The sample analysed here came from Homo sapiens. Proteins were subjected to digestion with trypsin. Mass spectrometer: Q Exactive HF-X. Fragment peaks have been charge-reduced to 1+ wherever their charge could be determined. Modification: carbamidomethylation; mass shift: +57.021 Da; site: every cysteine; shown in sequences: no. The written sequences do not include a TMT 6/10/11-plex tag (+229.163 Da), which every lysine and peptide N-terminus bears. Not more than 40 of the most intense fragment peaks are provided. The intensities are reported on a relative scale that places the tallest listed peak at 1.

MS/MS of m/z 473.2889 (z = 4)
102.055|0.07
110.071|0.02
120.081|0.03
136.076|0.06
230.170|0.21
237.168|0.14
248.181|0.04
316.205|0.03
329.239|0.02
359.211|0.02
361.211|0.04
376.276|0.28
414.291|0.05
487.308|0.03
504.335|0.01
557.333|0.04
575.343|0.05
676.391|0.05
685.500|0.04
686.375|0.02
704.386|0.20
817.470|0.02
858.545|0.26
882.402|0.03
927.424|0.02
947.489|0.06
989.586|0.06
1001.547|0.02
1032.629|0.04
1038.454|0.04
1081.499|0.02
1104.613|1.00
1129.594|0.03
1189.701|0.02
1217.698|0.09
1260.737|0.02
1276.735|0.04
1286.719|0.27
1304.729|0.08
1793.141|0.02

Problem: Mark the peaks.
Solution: 230.170 (cleaved tag) | 237.168 (y2++) | 329.239 (b1) | 376.276 (y1) | 858.545 (b4) | 989.586 (b5) | 1104.613 (b6) | 1189.701 (a7) | 1217.698 (b7) | 1276.735 (a8) | 1286.719 (b8-H2O) | 1304.729 (b8)

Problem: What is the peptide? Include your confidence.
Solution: VKGDMDISLPK (confidence 99%)

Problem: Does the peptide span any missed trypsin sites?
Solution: Missed cleavages: 1; C-terminal to K2.

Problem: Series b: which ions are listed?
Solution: b1, b4, b5, b6, b7 and b8.